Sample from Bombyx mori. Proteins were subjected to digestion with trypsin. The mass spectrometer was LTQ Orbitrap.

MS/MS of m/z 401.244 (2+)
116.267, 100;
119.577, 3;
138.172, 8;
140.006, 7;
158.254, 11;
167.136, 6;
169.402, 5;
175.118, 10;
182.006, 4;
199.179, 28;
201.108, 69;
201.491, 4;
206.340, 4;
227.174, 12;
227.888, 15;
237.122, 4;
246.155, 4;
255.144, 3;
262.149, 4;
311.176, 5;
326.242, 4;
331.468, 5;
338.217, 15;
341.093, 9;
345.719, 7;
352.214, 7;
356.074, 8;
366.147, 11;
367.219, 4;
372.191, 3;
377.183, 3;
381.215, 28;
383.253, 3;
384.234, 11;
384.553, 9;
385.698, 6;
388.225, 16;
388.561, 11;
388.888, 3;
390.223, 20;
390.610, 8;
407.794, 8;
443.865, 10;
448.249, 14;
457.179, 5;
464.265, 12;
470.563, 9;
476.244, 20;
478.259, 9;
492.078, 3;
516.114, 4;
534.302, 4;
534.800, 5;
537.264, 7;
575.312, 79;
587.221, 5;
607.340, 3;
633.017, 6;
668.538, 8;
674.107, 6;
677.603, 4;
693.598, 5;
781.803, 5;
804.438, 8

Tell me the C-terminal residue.
R = arginine.

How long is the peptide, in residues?
Residue count: 7.

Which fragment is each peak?
175.118 -> y1 | 199.179 -> a2 | 227.174 -> b2 | 246.155 -> y2 | 326.242 -> b3 | 476.244 -> y4 | 575.312 -> y5

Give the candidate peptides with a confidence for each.
LLVTQ[Deamidated]AR, 85%